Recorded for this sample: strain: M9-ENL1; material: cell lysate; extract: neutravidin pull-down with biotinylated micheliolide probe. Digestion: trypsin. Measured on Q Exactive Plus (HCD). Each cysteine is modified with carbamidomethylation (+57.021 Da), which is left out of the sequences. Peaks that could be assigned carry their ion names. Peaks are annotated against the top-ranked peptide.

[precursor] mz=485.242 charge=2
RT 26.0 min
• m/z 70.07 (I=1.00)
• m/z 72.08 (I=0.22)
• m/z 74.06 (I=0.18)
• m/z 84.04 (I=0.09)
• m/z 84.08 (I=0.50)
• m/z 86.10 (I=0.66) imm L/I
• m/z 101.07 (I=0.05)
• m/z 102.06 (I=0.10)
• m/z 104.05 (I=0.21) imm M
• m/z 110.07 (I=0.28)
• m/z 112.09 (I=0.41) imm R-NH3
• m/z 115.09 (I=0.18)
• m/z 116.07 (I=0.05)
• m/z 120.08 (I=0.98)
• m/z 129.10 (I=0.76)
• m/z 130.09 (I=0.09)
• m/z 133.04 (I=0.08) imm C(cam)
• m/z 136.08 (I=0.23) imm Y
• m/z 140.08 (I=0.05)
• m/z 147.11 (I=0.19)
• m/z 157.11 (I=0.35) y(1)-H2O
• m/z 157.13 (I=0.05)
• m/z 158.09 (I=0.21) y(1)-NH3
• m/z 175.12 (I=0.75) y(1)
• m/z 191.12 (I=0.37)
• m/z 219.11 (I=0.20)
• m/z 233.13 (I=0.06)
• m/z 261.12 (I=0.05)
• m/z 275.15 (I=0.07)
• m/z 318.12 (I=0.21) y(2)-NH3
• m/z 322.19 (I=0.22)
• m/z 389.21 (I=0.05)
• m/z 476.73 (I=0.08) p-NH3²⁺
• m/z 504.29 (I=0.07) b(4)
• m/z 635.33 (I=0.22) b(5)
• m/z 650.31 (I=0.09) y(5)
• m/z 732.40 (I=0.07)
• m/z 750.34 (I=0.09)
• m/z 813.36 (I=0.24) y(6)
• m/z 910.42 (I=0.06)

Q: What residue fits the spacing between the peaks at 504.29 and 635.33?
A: Between the peaks lies a gap of 131.04, matching methionine (M), for which the residue mass is 131.04.

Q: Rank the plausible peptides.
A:
1. RYIAMCR (prob. 99%)

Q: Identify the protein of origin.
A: DNA replication licensing factor MCM7 (MCM7, P33993), residues 561 to 567.